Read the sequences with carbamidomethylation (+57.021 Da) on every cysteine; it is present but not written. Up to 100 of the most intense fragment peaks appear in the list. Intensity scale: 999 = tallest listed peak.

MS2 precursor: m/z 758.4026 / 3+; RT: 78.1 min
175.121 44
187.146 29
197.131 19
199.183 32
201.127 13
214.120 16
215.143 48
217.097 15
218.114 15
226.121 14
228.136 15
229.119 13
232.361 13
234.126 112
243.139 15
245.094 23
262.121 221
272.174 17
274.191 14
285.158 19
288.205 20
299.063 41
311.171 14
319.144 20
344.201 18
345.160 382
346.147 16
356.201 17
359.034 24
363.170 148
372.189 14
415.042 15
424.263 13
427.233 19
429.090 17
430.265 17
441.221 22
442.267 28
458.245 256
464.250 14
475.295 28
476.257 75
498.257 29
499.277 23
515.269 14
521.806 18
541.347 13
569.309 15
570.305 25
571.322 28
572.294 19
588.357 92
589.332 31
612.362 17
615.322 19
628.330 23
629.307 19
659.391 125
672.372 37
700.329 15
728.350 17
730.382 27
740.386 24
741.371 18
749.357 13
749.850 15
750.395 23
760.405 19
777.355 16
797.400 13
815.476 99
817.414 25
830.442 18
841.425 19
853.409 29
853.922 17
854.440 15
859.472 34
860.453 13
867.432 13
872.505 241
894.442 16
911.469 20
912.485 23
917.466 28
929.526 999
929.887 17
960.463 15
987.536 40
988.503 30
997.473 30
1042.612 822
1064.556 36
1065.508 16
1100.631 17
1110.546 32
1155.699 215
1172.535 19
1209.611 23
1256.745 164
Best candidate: SVVFHPSQDLVFSASPDATIR
Confidence: possible
Fragment matches: 175.121: y1+ | 288.205: y2+ | 570.305: b5+ | 672.372: y6+ | 760.405: y14++ | 830.442: y8+ | 841.425: b16-NH3++ | 917.466: y9+ | 997.473: b9+ | 1064.556: y10+ | 1110.546: b10+ | 1209.611: b11+

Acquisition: The sample derives from Homo sapiens. The sample: strain: HK-2; material: cells; treatment: sodium oxalate. The sample was digested using trypsin. Acquisition details: instrument Q Exactive, fragmentation HCD.